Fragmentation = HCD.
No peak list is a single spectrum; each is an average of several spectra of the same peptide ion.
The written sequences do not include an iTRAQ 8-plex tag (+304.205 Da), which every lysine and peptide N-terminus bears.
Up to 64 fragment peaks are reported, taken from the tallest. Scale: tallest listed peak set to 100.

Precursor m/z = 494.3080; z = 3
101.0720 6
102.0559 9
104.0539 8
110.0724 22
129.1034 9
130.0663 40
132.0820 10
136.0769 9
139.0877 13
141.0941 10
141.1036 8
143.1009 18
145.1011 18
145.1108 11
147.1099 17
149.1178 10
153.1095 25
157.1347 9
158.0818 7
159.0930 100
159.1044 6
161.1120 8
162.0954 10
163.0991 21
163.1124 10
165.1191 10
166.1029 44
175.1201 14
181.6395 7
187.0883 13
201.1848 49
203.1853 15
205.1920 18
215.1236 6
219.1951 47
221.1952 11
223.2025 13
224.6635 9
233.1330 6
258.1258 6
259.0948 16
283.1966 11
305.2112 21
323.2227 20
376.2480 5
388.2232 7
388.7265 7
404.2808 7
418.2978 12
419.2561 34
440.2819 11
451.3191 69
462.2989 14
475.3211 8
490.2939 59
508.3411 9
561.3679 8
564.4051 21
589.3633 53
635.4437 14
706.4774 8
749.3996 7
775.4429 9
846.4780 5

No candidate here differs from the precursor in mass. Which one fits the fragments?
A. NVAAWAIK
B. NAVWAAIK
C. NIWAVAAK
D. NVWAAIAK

B. Count of matched b and y ions: 6 for A, 9 for B, 2 for C and 6 for D.

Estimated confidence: near certain, 99%
Assignments: y1 at 451.3191, y2 at 564.4051, y3 at 635.4437, y4 at 706.4774, b1 at 419.2561, b2 at 490.2939, b3 at 589.3633, b4 at 775.4429, b5 at 846.4780, a2 at 462.2989, a3 at 561.3679, Imm-W at 159.0930, tag ion at 305.2112